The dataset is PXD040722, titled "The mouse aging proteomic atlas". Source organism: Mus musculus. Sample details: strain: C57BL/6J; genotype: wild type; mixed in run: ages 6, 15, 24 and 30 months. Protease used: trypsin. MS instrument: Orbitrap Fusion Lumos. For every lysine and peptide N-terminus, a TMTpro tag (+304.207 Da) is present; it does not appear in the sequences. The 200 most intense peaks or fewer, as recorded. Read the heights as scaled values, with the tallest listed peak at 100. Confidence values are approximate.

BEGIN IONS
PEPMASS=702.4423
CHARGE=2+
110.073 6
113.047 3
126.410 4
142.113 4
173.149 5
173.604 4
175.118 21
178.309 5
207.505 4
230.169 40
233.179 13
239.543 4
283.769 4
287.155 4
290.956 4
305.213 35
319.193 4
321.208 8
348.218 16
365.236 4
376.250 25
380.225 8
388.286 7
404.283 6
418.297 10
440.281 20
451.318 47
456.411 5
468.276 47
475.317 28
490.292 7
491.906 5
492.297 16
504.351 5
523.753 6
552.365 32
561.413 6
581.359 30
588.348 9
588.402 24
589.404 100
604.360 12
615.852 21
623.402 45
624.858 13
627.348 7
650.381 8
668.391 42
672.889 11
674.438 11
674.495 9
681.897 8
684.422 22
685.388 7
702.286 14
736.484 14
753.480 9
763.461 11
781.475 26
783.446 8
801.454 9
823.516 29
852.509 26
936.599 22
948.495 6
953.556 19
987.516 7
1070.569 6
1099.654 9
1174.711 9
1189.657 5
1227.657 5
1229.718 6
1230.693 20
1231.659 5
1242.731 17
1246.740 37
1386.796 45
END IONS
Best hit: YLSIATK, very high
Modified residues: only the fixed ones
Matched intensity: 38%
Bond coverage: 6 of 6
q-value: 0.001
Taxon: Mus musculus
Measured neutral mass: 1402.870 Da
Order not shown by the fragments: none
Ion assignments: y1 (451.318), b1 (468.276), y3 (623.402), b3 (668.391), cleaved tag (305.213), y2 (552.365), b2 (581.359), y5 (823.516), b4 (781.475), b5 (852.509), y6 (936.599), a1 (440.281), b6 (953.556), y4 (736.484), b4-H2O (763.461), a4 (753.480), b3-H2O (650.381)